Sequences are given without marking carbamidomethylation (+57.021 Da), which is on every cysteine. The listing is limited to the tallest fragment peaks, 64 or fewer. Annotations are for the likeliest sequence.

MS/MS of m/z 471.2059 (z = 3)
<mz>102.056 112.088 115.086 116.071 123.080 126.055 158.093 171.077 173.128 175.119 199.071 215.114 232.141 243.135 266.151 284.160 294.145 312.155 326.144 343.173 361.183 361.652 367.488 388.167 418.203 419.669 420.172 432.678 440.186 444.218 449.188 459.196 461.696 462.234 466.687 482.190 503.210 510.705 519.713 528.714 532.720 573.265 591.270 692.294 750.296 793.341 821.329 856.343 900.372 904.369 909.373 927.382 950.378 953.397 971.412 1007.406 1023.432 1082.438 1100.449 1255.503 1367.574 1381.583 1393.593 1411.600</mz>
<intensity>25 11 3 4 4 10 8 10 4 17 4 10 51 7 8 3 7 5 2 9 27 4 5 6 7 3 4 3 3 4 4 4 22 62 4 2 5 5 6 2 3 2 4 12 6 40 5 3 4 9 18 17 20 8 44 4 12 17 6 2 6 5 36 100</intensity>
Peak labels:
ion	m/z
p	1411.600
y2	232.141
imm E	102.056
y1	175.119
imm R-17	112.088
b2-18	171.077
y2-17	215.114
y1-17	158.093
y4	418.203
Leading candidate: TSSM(+15.99)LEVDDEGGR 50%; TSSM(+15.99)LEVDDGEGR 40%
These differ by one swap of neighbours.

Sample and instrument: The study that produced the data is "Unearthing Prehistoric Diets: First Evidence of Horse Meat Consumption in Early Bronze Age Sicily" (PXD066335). Sample: Homo sapiens. Proteolysis was carried out with trypsin. Measurements were performed with Q Exactive Plus as the instrument. Note that fragments of known charge are reported as if singly charged.